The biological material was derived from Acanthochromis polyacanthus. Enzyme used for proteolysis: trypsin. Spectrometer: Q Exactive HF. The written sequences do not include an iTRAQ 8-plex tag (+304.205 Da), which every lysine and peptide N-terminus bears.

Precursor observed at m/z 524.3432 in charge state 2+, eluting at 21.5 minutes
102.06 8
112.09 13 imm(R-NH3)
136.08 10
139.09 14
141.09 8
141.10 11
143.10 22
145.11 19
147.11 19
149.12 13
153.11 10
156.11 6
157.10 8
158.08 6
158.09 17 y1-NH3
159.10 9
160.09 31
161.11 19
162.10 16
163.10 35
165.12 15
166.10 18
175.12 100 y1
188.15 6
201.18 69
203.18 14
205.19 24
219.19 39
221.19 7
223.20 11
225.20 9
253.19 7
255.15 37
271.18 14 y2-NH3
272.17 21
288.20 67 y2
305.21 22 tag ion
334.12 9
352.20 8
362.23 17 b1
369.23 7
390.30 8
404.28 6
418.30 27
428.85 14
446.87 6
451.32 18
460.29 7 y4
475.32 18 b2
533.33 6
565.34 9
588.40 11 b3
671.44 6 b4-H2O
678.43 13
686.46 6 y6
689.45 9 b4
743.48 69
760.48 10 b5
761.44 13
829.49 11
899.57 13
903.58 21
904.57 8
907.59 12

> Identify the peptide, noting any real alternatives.
GLITAIR (prob. 0.99)